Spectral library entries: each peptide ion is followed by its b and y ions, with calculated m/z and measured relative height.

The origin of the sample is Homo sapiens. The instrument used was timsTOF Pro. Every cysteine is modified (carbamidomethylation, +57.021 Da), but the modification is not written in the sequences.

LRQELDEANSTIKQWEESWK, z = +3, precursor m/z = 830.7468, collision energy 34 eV
378.206: 75 [b6++], 420.224: 52 [y3], 442.727: 67 [b7++], 478.246: 72 [b8++]
496.727: 51 [y7++], 527.294: 55 [b4], 535.267: 55 [b9++], 549.267: 74 [y4]
560.775: 66 [y8++], 578.783: 91 [b10++], 629.307: 61 [b11++], 640.378: 61 [b5]
678.309: 58 [y5], 685.849: 94 [b12++], 711.357: 63 [y11++], 749.897: 59 [b13++]
755.405: 37 [b6], 768.378: 60 [y12++], 803.897: 64 [y13++], 813.926: 47 [b14++]
864.389: 50 [y6], 868.418: 55 [y14++], 884.447: 72 [b7], 955.484: 99 [b8]
982.473: 100 [y16++], 992.447: 57 [y7], 1036.008: 19 [b17++], 1069.527: 74 [b9]
1079.524: 58 [b18++], 1111.024: 20 [y18++], 1120.542: 81 [y8], 1156.559: 28 [b10]
1172.564: 56 [b19++], 1233.626: 36 [y9], 1257.607: 48 [b11], 1334.674: 30 [y10]